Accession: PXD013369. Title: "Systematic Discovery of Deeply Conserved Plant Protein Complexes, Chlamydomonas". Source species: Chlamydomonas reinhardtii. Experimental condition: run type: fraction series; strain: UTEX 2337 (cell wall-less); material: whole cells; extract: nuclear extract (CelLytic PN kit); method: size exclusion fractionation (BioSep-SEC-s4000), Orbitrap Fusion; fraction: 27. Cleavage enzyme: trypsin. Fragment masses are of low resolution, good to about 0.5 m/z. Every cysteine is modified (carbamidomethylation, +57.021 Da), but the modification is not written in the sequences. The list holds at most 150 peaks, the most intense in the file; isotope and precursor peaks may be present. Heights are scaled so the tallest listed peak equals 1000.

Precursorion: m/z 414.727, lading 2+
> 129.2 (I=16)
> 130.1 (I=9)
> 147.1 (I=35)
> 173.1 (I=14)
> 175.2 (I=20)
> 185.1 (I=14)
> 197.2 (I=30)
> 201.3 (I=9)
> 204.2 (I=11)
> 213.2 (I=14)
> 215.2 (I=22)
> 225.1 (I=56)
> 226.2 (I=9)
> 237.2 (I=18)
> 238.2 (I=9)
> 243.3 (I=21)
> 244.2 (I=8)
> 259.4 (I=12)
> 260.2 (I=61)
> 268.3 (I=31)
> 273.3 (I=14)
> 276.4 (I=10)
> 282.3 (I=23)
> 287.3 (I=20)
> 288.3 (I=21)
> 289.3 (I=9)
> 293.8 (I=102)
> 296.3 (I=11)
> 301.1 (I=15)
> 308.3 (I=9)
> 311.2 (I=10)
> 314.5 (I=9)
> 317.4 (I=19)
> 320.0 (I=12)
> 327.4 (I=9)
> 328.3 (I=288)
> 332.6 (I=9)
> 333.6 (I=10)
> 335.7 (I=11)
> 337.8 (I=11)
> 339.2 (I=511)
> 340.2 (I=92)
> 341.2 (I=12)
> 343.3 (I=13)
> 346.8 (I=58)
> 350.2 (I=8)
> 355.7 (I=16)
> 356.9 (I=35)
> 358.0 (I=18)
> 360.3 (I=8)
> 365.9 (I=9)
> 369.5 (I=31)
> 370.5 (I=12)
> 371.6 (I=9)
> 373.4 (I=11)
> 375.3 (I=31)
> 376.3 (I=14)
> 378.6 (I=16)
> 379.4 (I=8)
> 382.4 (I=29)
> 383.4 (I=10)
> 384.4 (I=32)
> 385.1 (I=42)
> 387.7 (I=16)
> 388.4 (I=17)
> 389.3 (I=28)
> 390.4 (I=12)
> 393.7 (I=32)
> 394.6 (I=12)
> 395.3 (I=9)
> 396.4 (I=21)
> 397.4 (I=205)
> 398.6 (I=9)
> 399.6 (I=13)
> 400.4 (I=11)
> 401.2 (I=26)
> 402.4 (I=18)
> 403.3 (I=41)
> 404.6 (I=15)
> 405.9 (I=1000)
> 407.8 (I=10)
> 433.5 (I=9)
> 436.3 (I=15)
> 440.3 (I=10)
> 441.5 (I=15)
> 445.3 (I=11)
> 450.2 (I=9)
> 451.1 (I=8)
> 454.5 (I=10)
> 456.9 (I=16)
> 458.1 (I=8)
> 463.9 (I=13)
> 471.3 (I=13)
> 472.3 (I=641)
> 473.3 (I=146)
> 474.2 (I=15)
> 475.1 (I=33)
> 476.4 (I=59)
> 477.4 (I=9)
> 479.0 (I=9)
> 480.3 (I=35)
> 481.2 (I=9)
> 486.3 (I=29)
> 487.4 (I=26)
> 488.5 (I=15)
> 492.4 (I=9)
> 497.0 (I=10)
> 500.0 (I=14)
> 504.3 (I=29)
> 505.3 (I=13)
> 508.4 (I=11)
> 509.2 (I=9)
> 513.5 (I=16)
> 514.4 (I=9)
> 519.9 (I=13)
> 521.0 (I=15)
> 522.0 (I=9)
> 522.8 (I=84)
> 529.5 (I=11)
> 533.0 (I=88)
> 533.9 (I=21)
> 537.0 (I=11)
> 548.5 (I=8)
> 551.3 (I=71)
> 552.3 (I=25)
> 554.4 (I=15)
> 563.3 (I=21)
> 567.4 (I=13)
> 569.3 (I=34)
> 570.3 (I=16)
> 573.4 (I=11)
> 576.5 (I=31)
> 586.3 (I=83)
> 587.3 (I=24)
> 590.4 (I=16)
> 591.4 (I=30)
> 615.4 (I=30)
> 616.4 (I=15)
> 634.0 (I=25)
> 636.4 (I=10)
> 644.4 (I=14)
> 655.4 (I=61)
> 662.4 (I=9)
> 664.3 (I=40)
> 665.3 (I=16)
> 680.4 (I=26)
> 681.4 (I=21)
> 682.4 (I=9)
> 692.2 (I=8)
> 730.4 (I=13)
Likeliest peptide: ELNPDIK, fairly confident
PTMs: none | Elemental formula: C36H61N9O13 | Share of listed intensity explained: 49% | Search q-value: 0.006 | From protein: amidophosphoribosyltransferase (CHLRE_05g234638v5, A0A2K3DSL4) | Protein's organism: Chlamydomonas reinhardtii | Precursor neutral mass: 827.439 Da
Assignments:
147.1: y1 +K
260.2: y2 +I
375.3: y3 +D
472.3: y4 +P
586.3: y5 +N
293.8: y5²⁺
225.1: b2-H2O
339.2: b3-H2O
551.3: b5-H2O
664.3: b6-H2O
215.2: a2
405.9: precursor-H2O²⁺
473.3: y4 13C
587.3: y5 13C
665.3: b6-H2O 13C